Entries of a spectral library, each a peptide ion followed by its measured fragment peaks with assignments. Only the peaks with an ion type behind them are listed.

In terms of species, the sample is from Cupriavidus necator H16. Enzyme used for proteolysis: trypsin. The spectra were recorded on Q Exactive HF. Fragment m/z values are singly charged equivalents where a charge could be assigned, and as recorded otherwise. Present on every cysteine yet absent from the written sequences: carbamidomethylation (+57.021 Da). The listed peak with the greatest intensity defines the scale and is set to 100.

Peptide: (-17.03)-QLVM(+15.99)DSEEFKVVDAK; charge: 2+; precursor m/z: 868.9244
[120.081] 7 [immonium F]
[129.102] 82 [y1-H2O]
[130.086] 27 [y1-NH3]
[147.113] 52 [y1]
[197.130] 6 [a2]
[199.072] 8 [int. SE-H2O]
[200.140] 11 [y2-H2O]
[201.124] 6 [y2-NH3]
[217.083] 4 [int. SE]
[218.150] 100 [y2]
[247.112] 9 [int. VM(+15.99)]
[263.069] 31 [int. M(+15.99)D]
[276.172] 6 [int. FK]
[296.199] 17 [a3]
[324.193] 48 [b3]
[333.177] 38 [y3]
[346.126] 6 [int. SEE]
[362.137] 10 [int. VM(+15.99)D]
[432.246] 27 [y4]
[471.227] 15 [b4]
[522.256] 5 [b5-CH4SO]
[531.313] 17 [y5]
[586.254] 9 [b5]
[659.410] 8 [y6]
[673.280] 5 [b6]
[806.477] 9 [y7]
[931.384] 4 [b8]
[935.517] 8 [y8]
[1064.556] 6 [y9]
[1151.589] 11 [y10]
[1241.606] 4 [b11-CH4SO]
[1266.613] 12 [y11]
[1455.702] 5 [b13-CH4SO]
[1519.713] 6 [b13]
Certainty: 0.99